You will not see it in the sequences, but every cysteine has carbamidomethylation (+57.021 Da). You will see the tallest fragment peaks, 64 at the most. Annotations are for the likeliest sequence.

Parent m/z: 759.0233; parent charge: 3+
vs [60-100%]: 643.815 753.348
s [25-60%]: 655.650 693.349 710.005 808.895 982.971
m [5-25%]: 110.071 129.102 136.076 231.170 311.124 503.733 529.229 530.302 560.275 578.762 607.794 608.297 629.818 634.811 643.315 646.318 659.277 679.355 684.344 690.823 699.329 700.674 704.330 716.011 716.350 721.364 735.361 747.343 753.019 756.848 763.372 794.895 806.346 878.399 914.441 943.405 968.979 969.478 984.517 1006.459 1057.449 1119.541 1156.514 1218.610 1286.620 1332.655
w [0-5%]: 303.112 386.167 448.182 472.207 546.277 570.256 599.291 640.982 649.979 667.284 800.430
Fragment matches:
110.071	imm(H)
136.076	imm(Y)
311.124	y2
448.182	y3
472.207	y7^2
503.733	b9^2
529.229	y8^2
560.275	b10^2
578.762	y9^2
659.277	y5
690.823	y11-NH3^2
699.329	y11^2
735.361	b13^2
753.019	precursor-H2O^3
753.348	precursor-NH3^3
756.848	y12^2
763.372	b7
806.346	y6
808.895	b14^2
878.399	b8
914.441	b16^2
943.405	y7
982.971	b17^2
1006.459	b9
1057.449	y8
1119.541	b10
1156.514	y9
1218.610	b11
1332.655	b12
Leading candidate: AGYRLSDDQIVNHFPNHYE (prob. 0.99)
Mods: none; Theoretical neutral mass: 2274.0454 Da; Bond coverage: 10 of 18; Observed mass: 2274.048 Da; Order not fixed by the main ion series: A1-D7, P15-N16, Y18-E19

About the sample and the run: Recorded for this sample: run type: standard. The method of fragmentation was HCD. These are synthetic peptides, not a digest.